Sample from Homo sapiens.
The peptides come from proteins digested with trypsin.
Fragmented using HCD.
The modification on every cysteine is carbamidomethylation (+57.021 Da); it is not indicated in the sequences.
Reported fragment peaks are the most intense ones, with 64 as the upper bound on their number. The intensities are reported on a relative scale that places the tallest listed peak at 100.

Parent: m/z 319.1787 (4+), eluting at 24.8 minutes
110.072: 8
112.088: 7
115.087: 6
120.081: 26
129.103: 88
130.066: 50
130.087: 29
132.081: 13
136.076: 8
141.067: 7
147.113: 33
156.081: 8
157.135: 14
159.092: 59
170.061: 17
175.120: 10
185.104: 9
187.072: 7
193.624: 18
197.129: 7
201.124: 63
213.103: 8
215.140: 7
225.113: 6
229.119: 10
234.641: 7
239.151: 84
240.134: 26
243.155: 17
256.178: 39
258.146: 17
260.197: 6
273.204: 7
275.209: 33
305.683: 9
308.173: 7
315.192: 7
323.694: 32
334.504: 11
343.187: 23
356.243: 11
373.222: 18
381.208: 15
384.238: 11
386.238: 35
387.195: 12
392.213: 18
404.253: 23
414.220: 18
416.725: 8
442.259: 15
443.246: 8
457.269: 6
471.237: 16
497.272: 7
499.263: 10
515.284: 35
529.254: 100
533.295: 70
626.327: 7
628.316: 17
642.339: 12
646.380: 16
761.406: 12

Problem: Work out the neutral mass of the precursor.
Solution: First m/z − 1.00728, then × 4: 1272.686 Da.

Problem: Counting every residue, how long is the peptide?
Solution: 10 amino acid residues.

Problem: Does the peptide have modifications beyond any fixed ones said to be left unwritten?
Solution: None.

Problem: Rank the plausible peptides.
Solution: VRWADLEEKK (confident, 99%)

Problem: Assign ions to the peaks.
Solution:
| m/z | ion |
|---|---|
| 147.113 | y1 |
| 275.209 | y2 |
| 404.253 | y3 |
| 533.295 | y4 |
| 646.380 | y5 |
| 323.694 | y5++ |
| 761.406 | y6 |
| 381.208 | y6++ |
| 416.725 | y7++ |
| 392.213 | y9+++ |
| 256.178 | b2 |
| 442.259 | b3 |
| 129.103 | y1-H2O |
| 130.087 | y1-NH3 |
| 386.238 | y3-H2O |
| 193.624 | y3-H2O++ |
| 515.284 | y4-H2O |
| 258.146 | y4-H2O++ |
| 239.151 | b2-NH3 |
| 187.072 | int(AD) |
| 201.124 | int(DL-CO) |
| 229.119 | int(DL) |
| 315.192 | int(RW-CO) |
| 343.187 | int(RW) |
| 529.254 | int(RWAD) |
| 112.088 | imm R-NH3 |
| 159.092 | imm W |

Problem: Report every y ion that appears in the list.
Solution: y1, y2, y3, y4, y5, y6, y7 and y9.

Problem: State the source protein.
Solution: YLP motif-containing protein 1 (YLPM1, P49750), residues 2099 to 2108.

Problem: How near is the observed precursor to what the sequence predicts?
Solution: Compared with the calculated m/z (319.1779), the error amounts to +2.4 ppm.

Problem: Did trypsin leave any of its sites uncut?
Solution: Missed cleavage count: 2; located after R2 and K9.